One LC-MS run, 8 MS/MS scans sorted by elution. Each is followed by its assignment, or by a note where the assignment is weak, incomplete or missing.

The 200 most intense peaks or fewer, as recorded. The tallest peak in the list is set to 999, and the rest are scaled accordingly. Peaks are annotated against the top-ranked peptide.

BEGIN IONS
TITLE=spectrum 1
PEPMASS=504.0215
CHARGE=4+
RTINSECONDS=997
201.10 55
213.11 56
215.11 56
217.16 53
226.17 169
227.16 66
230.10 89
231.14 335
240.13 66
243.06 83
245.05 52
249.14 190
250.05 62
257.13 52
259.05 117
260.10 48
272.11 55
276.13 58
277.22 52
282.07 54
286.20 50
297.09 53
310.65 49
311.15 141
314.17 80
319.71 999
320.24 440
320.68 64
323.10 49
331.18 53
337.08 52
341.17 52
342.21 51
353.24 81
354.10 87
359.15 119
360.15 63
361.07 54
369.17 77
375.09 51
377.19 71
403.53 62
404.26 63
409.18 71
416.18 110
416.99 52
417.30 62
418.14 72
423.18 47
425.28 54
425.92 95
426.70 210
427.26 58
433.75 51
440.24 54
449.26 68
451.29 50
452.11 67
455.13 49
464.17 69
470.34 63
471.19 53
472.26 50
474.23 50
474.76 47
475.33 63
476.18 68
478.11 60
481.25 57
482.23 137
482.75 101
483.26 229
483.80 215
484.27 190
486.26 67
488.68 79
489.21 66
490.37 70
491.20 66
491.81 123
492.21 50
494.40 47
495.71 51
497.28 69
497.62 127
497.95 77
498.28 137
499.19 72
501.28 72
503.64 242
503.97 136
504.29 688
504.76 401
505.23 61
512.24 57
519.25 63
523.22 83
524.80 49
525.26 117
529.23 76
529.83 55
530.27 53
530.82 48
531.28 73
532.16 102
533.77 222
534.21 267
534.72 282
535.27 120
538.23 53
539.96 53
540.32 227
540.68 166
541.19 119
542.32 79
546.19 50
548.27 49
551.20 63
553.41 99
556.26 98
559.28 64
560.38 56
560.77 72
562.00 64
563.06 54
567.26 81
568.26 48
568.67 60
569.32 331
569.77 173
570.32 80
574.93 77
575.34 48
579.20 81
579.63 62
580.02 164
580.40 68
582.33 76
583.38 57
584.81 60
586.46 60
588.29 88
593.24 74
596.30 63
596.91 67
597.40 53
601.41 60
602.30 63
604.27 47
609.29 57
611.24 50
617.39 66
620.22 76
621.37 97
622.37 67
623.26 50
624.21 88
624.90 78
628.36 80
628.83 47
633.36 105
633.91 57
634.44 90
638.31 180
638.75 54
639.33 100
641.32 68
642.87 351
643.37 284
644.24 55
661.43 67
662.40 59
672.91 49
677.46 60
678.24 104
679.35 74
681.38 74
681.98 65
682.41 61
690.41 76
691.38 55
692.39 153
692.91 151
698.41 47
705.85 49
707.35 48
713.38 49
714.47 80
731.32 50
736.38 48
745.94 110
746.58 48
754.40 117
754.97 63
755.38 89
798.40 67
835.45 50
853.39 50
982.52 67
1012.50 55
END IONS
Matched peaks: 331.18 [y2+], 501.28 [y4+], 638.31 [y5+], 319.71 [y5++], 534.21 [y9++], 569.32 [y10++], 633.36 [y11++], 754.40 [y13++], 621.37 [y5-NH3+], 259.05 [b2-H2O+], 249.14 [a2+], 483.26 [y8++ or y4-H2O+]
Proposed peptide: EFTQQNKATLVDHGIRR
Estimated confidence: secure, 99%
Close rivals: nothing close
Modified residues: none; Precursor error: +0.9 ppm; Share of listed intensity explained: 14%; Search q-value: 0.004; Residues the ladder does not order: E1-Q4, Q5-N6, T9-D12, G14-I15

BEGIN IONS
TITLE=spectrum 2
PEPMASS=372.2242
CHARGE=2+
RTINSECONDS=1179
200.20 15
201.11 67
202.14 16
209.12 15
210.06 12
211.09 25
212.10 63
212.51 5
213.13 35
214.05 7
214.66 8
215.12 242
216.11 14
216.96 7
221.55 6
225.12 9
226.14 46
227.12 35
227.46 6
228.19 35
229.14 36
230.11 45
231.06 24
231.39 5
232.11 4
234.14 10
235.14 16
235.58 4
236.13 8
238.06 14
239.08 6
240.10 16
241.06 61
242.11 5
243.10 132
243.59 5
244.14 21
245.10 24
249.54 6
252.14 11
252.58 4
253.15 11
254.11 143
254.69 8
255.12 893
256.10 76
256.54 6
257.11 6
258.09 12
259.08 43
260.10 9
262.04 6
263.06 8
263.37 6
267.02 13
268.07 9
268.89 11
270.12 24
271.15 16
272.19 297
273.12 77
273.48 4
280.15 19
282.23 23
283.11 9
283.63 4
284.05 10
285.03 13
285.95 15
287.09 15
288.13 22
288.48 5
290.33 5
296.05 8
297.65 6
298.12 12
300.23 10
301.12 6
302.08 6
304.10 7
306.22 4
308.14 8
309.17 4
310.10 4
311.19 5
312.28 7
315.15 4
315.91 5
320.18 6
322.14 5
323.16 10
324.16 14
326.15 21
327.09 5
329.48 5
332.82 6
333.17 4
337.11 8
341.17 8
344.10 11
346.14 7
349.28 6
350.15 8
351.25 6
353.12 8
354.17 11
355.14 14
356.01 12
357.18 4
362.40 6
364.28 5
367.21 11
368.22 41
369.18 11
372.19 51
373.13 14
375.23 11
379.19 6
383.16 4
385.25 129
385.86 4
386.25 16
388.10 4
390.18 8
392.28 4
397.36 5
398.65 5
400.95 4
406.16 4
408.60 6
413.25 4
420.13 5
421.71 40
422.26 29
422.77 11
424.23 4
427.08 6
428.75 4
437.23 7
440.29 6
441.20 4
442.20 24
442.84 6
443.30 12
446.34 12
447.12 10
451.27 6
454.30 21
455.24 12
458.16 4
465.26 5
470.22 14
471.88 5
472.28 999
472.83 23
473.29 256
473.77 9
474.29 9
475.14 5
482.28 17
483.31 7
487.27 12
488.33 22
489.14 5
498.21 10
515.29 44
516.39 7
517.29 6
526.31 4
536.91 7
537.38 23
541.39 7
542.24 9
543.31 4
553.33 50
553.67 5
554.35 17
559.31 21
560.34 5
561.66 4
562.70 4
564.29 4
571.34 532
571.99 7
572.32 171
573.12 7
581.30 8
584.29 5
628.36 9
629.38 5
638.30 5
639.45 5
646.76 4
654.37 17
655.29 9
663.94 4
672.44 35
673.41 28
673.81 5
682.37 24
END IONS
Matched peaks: 272.19 [y2+], 385.25 [y3+], 571.34 [y5+], 672.44 [y6+], 472.28 [b5+], 254.11 [y2-H2O+], 255.12 [y2-NH3+], 368.22 [y3-NH3+], 553.33 [y5-H2O+], 454.30 [b5-H2O+], 243.10 [y4++ or b3-NH3+], 369.18 [y3-NH3+ isotope]
Proposed peptide: ATSVLPR
Estimated confidence: favoured, 80%
Close rivals: nothing close

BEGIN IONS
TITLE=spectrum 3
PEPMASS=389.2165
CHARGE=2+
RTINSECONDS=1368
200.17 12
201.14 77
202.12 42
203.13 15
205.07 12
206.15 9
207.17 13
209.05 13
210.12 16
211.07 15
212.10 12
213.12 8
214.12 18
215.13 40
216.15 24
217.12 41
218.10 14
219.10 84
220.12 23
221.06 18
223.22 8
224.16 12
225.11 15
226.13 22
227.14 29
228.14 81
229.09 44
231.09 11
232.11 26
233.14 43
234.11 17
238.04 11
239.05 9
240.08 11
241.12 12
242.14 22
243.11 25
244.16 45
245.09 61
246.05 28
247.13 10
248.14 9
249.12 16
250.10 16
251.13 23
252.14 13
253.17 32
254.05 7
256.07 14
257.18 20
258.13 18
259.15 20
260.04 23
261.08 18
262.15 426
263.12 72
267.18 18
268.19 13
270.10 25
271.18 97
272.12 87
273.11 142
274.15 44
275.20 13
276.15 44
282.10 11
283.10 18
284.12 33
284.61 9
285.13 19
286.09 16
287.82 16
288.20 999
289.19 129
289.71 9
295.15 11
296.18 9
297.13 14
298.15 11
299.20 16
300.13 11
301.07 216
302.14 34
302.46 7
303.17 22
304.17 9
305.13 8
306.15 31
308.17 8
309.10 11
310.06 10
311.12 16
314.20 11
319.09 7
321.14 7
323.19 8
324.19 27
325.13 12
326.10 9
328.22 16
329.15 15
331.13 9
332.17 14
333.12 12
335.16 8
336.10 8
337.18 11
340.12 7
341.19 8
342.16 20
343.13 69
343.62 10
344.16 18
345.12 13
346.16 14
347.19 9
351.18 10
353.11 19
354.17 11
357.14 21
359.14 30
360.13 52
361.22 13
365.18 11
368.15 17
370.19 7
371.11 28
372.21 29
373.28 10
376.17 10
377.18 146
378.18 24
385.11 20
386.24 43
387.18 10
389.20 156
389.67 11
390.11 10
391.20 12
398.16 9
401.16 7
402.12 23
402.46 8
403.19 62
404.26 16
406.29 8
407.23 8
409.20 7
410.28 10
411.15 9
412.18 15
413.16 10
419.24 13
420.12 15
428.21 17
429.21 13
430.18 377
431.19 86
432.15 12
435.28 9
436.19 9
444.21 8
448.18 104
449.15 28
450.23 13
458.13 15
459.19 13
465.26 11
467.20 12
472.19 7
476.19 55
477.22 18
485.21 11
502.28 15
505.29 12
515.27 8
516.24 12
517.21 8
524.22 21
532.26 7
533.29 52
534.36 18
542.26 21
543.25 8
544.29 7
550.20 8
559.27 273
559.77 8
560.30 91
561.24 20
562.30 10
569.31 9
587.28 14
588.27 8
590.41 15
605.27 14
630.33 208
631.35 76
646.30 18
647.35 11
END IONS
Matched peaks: 288.20 [y2+], 403.19 [y3+], 559.27 [y5+], 630.33 [y6+], 219.10 [b2+], 276.15 [b3+], 542.26 [y5-NH3+], 201.14 [b2-H2O+], 357.14 [b4-H2O+], 271.18 [y2-NH3+ or y5-H2O++], 404.26 [y3+ isotope], 543.25 [y5-NH3+ isotope], 631.35 [y6+ isotope]
Proposed peptide: FAGVDIR
Estimated confidence: favoured, 75%
Close rivals: nothing close

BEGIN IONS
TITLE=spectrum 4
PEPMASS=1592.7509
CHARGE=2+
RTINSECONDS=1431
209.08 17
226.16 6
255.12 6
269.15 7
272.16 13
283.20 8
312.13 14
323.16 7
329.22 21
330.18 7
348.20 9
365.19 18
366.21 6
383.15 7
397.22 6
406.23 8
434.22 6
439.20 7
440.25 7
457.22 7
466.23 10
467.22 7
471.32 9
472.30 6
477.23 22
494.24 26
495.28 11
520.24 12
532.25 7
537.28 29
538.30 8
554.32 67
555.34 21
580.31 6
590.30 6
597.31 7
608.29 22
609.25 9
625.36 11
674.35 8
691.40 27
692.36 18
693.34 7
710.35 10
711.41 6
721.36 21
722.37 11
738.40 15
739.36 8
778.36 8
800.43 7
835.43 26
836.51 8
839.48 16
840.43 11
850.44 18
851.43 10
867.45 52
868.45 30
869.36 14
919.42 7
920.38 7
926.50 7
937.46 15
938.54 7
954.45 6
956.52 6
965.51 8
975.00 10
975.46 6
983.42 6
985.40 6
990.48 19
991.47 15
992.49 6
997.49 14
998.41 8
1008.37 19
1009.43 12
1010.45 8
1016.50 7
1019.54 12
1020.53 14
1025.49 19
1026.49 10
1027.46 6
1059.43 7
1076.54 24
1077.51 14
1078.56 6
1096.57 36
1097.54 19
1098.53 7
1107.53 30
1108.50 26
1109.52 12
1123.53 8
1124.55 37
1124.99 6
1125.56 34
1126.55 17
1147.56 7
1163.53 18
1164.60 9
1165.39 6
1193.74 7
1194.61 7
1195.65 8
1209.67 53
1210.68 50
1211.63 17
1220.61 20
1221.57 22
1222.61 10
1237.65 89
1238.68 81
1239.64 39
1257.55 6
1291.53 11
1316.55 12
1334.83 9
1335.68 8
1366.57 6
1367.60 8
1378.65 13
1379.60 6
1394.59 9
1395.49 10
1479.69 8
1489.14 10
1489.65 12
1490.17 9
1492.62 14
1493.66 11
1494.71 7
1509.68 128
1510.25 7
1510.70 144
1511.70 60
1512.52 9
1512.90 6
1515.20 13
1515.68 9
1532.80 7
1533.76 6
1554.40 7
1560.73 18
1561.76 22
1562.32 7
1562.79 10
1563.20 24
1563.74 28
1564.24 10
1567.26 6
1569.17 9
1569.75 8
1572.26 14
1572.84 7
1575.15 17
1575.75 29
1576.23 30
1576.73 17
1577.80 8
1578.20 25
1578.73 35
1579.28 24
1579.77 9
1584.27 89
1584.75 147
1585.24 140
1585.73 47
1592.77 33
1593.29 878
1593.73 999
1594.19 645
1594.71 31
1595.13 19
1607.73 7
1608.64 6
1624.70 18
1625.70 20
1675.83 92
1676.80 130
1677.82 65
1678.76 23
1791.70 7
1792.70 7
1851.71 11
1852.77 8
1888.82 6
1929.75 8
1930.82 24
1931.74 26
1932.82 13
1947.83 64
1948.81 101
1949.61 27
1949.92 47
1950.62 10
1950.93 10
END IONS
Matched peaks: 272.16 [y2+], 329.22 [y3+], 457.22 [y4+], 554.32 [y5+], 691.40 [y6+], 778.36 [y7+], 835.43 [y8+], 1019.54 [y10+], 1076.54 [y11+], 1163.53 [y12+], 1291.53 [y13+], 1378.65 [y14+], 1509.68 [y15+], 1624.70 [y16+], 1947.83 [y19+], 209.08 [b2+], 365.19 [b3+], 494.24 [b4+], 625.36 [b5+], 738.40 [b6+], 867.45 [b7+], 954.45 [b8+], 1025.49 [b9+], 1124.55 [b10+], 1237.65 [b11+], 1334.83 [b12+], 1560.73 [b14+], 1675.83 [b15+], 255.12 [y2-NH3+], 312.13 [y3-NH3+], 537.28 [y5-NH3+], 674.35 [y6-NH3+], 1492.62 [y15-NH3+], 1607.73 [y16-NH3+], 1930.82 [y19-NH3+], 348.20 [b3-NH3+], 477.23 [b4-NH3+], 608.29 [b5-NH3+], 721.36 [b6-NH3+], 850.44 [b7-NH3+], 937.46 [b8-NH3+], 1008.37 [b9-NH3+], 1107.53 [b10-NH3+], 1220.61 [b11-NH3+], 466.23 [a4+], 597.31 [a5+], 710.35 [a6+], 839.48 [a7+], 926.50 [a8+], 997.49 [a9+], 1096.57 [a10+], 1209.67 [a11+], 1532.80 [a14+], 366.21 [b3+ isotope], 495.28 [b4+ isotope], 538.30 [y5-NH3+ isotope], 555.34 [y5+ isotope], 609.25 [b5-NH3+ isotope], 722.37 [b6-NH3+ isotope], 739.36 [b6+ isotope], 836.51 [y8+ isotope], 851.43 [b7-NH3+ isotope], 868.45 [b7+ isotope], 938.54 [b8-NH3+ isotope], 1009.43 [b9-NH3+ isotope], 1026.49 [b9+ isotope], 1077.51 [y11+ isotope], 1108.50 [b10-NH3+ isotope], 1164.60 [y12+ isotope], 1238.68 [b11+ isotope], 1335.68 [b12+ isotope], 1379.60 [y14+ isotope], 1493.66 [y15-NH3+ isotope], 1561.76 [b14+ isotope], 1608.64 [y16-NH3+ isotope], 1625.70 [y16+ isotope], 1931.74 [y19-NH3+ isotope]
Proposed peptide: AHREMLESAVLPPEDMSQSGPSGSHPQGPR
Estimated confidence: secure, 99%
Close rivals: nothing close
Modified residues: none; Precursor error: +1.5 ppm; Share of listed intensity explained: 26%; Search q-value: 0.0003; Residues the ladder does not order: A1-H2, P13-E14, P21-S22, P29-R30

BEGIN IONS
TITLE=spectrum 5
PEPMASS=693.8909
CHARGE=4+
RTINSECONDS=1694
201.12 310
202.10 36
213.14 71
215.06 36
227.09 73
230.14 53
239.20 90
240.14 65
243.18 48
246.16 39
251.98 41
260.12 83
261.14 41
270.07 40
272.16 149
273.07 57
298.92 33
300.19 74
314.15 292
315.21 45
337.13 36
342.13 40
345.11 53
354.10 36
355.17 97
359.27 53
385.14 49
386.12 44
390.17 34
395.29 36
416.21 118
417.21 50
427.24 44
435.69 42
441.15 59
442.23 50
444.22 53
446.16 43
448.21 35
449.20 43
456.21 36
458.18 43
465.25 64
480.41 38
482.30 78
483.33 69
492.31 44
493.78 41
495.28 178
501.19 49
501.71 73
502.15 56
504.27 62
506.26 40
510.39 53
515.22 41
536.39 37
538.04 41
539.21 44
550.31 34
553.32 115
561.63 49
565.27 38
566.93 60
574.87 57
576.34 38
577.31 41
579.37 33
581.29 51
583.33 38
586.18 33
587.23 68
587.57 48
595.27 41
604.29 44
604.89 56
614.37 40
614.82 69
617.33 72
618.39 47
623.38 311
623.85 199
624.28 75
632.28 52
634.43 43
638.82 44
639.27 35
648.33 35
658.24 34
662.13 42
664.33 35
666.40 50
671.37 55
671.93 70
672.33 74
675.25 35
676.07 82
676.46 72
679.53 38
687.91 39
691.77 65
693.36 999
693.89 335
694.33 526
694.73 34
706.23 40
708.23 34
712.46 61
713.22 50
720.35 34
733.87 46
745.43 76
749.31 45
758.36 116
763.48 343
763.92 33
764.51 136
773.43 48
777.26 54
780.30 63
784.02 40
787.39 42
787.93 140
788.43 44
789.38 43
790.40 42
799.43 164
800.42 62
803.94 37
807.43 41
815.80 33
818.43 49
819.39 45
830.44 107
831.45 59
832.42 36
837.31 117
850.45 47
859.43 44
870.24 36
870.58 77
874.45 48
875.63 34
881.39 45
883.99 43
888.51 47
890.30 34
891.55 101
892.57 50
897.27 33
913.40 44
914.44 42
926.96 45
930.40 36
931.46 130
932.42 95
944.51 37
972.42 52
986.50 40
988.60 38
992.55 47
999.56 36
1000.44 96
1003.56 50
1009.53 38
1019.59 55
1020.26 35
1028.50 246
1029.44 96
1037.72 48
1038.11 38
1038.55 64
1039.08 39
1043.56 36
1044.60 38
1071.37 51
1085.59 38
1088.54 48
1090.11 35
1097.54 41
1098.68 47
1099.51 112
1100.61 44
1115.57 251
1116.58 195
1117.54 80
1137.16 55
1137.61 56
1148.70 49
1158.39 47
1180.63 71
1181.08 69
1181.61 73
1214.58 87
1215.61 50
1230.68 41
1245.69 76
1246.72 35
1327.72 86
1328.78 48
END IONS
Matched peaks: 260.12 [y2+], 359.27 [y3+], 416.21 [y4+], 553.32 [y5+], 666.40 [y6+], 763.48 [y7+], 891.55 [y8+], 1019.59 [y9+], 1148.70 [y10+], 1245.69 [y11+], 623.38 [y11++], 1009.53 [y18++], 1038.11 [y19++], 1088.54 [y20++], 1137.16 [y21++], 758.36 [y21+++], 1180.63 [y22++], 201.12 [b2+], 314.15 [b3+], 395.29 [b4-H2O+], 482.30 [b5-H2O+], 579.37 [b6-H2O+], 892.57 [y8+ isotope], 1246.72 [y11+ isotope]
Proposed peptide: SILVSPTGPSRVAFDPEQKPLHGVLK
Estimated confidence: secure, 99%
Close rivals: nothing close
Modified residues: none; Precursor error: +0.4 ppm; Share of listed intensity explained: 18%; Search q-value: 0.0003; Residues the ladder does not order: S1-I2, P9-D15, L25-K26

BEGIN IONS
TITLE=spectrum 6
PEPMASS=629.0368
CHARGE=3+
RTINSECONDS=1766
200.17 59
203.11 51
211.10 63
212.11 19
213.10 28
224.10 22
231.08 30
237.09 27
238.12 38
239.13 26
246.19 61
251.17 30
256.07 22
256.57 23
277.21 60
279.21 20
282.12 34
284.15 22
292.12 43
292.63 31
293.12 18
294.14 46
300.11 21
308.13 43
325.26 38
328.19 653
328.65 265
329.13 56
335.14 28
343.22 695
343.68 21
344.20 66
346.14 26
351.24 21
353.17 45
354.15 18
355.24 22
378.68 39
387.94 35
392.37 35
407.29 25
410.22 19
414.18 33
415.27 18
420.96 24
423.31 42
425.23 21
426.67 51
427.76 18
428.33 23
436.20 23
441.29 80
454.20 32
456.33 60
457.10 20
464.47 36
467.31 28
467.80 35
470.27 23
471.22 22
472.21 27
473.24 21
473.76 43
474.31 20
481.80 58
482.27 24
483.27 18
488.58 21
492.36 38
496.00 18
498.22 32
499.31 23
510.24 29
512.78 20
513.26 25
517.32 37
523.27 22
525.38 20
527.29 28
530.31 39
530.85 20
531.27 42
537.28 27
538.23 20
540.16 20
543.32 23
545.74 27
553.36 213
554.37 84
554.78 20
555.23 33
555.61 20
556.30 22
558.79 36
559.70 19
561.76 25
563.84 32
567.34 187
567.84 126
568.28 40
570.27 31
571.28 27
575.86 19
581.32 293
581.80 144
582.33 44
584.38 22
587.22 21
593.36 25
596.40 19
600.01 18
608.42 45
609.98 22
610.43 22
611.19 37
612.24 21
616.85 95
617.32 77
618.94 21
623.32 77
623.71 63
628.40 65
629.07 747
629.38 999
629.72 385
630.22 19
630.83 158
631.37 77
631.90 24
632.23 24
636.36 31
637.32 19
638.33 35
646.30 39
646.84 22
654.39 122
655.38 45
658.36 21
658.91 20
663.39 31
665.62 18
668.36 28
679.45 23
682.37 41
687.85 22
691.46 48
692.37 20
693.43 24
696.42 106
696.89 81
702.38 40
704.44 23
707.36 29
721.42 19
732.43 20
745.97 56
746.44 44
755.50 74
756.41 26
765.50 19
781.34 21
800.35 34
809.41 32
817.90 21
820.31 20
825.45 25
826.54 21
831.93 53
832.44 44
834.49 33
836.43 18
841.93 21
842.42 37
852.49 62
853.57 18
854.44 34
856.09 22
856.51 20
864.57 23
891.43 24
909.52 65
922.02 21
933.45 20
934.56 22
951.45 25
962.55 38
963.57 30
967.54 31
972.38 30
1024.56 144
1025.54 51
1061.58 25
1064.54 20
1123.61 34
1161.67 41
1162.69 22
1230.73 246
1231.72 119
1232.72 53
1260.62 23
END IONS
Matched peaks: no ion series assigned
Proposed peptide: unidentified

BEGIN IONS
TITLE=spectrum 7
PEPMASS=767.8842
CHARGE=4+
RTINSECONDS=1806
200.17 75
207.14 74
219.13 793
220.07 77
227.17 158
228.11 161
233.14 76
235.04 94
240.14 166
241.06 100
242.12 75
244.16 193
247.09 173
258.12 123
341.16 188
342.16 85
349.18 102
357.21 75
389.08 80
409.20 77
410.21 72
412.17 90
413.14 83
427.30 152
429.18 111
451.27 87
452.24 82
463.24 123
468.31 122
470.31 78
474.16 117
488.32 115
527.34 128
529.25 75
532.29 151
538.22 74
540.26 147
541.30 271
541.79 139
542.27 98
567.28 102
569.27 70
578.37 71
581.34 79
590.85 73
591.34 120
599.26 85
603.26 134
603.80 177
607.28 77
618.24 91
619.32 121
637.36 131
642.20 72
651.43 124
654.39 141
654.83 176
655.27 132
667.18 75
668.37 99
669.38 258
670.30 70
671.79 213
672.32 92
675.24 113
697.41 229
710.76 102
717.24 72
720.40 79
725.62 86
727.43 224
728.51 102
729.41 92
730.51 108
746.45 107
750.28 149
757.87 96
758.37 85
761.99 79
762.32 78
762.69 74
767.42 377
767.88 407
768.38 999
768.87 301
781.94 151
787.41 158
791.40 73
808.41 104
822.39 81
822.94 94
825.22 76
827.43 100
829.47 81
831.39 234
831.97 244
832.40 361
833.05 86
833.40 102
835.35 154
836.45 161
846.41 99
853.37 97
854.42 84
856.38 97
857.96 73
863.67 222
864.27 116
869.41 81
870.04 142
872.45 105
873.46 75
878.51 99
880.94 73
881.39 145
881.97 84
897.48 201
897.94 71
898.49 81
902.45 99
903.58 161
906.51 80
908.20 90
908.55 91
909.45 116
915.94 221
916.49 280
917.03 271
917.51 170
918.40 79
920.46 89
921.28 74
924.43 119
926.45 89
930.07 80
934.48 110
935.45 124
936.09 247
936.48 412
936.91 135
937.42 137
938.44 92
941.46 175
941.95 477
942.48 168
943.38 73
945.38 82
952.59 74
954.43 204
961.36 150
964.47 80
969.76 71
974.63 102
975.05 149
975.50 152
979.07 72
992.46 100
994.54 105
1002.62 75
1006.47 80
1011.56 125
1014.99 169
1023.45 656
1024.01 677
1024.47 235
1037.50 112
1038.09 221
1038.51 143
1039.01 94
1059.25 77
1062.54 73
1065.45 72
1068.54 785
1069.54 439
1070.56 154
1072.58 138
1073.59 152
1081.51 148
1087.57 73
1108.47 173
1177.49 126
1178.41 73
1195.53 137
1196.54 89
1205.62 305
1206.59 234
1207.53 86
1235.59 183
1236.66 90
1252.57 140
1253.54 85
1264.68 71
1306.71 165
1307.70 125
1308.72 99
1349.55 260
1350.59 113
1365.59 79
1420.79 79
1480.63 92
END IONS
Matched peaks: 451.27 [y3+], 727.43 [y5+], 897.48 [y7+], 1011.56 [y8+], 1068.54 [y9+], 1205.62 [y10+], 757.87 [y13++], 880.94 [y15++], 1059.25 [y18++], 941.95 [y24+++], 247.09 [b2+], 463.24 [b4+], 853.37 [b7+], 952.59 [b8+], 1081.51 [b9+], 541.30 [b9++], 219.13 [a2+], 994.54 [y17++ or y8-NH3+], 728.51 [y5+ isotope], 1069.54 [y9+ isotope], 1206.59 [y10+ isotope]
Proposed peptide: FVDTPRHVEVQVFGDHHGNAVYLFER
Estimated confidence: secure, 99%
Close rivals: nothing close
Modified residues: none; Precursor error: +0.8 ppm; Share of listed intensity explained: 17%; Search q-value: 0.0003; Residues the ladder does not order: F1-V2, D3-T4, P5-H7, V10-Q11, V12-F13, G14-H16, A20-V21, Y22-L23, F24-R26

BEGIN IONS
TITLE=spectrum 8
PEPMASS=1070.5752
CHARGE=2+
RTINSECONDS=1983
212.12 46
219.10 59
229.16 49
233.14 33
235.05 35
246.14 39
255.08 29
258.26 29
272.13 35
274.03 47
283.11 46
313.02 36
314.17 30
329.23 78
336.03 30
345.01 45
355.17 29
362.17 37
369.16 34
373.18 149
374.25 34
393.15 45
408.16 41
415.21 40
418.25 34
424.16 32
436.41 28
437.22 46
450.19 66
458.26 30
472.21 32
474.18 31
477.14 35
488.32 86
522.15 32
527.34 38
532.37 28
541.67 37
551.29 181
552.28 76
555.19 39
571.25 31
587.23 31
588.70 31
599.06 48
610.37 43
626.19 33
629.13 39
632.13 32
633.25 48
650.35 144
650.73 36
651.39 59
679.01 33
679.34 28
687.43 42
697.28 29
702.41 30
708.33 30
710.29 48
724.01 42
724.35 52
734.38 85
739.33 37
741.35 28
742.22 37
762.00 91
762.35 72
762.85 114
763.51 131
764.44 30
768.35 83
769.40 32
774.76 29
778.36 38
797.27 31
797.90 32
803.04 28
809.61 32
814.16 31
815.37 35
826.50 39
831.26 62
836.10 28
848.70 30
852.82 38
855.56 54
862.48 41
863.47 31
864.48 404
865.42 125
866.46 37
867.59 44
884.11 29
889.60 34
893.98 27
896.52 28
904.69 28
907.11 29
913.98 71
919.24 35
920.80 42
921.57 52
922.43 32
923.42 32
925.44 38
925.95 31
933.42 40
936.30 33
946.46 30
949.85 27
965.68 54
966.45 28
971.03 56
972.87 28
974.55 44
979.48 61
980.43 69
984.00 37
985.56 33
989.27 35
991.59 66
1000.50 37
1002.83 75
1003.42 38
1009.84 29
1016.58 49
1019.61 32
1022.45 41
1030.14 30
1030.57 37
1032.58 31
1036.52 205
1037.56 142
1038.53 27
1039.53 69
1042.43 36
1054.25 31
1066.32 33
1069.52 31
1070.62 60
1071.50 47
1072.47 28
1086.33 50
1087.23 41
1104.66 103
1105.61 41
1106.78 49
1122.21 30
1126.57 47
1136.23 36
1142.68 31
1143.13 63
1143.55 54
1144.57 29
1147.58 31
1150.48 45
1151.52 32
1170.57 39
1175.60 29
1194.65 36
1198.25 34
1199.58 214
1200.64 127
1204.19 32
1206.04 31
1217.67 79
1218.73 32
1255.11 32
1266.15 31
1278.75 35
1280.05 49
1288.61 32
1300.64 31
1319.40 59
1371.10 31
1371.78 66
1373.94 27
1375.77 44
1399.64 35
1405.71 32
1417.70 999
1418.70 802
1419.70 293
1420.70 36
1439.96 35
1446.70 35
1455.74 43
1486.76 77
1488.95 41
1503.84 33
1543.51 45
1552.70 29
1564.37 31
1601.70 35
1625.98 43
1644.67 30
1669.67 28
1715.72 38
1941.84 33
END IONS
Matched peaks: no ion series assigned
Proposed peptide: no confident match

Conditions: Biological source: Homo sapiens. Experimental condition: strain: HEK293A; material: cells; genotype: co-transfected NTD-RRP1B and CTD-PP1g split TurboID; treatment: biotin labeling; time: 4 h biotin labeling; extract: streptavidin affinity purification, on-bead digestion. The peptides come from proteins digested with trypsin. Spectra were recorded on LTQ Orbitrap using HCD fragmentation. The fragment scans are low resolution (about ±0.5 m/z).